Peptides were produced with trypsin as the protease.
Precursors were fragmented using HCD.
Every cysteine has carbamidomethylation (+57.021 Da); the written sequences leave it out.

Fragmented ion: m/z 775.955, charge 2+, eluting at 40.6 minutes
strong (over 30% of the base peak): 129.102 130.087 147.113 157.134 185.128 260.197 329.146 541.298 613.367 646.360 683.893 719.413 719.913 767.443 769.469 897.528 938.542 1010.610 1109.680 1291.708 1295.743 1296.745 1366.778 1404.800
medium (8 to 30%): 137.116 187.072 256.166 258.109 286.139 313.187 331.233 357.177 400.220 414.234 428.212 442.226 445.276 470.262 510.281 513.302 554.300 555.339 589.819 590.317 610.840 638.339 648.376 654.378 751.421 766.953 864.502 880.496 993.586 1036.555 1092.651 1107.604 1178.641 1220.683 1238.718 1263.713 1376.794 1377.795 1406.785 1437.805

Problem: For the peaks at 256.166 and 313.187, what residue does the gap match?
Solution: The gap equals 57.021 and corresponds to glycine (G), which has a residue mass of 57.021.

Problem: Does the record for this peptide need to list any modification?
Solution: Negative.

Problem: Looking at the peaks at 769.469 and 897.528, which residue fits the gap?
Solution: Difference 128.059, in line with glutamine (Q) (residue mass 128.059).

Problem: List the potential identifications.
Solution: IAAGEVIQRPANAIK, probability 99%

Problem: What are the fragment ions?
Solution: y1 at 147.11, y2 at 260.20, y3 at 331.23, y4 at 445.28, y6 at 613.37, y7 at 769.47, y8 at 897.53, y9 at 1010.61, y10 at 1109.68, y10²⁺ at 555.34, y11 at 1238.72, y12 at 1295.74, y12²⁺ at 648.38, y13 at 1366.78, y13²⁺ at 683.89, y14 at 1437.81, y14²⁺ at 719.41, b2 at 185.13, b3 at 256.17, b4 at 313.19, b5 at 442.23, b6 at 541.30, b7 at 654.38, b9 at 938.54, b12 at 1220.68, b12²⁺ at 610.84, b13 at 1291.71, b13²⁺ at 646.36, b14 at 1404.80, y1-H2O at 129.10, y1-NH3 at 130.09, y8-NH3 at 880.50, y9-NH3 at 993.59, y10-NH3 at 1092.65, a2 at 157.13, a5 at 414.23, a6 at 513.30, a13 at 1263.71, a14 at 1376.79, p-H2O²⁺ at 766.95, p-NH3²⁺ at 767.44, int GE at 187.07, int AGE at 258.11, int GEV at 286.14, int AAGE at 329.15, int AGEV at 357.18, int EVIQ at 470.26, y14²⁺+i at 719.91, y12+i at 1296.75, a14+i at 1377.80

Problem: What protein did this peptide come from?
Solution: DNA mismatch repair protein Mlh1 (MLH1, P40692), residues 19 to 33.

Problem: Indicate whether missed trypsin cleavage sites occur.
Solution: It has none.

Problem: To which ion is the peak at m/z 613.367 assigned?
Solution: Peak m/z 613.367 -> y6: the last 6 residues (PANAIK), charge 1+.

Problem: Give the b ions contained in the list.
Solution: b2, b3, b4, b5, b6, b7, b9, b12, b13 and b14.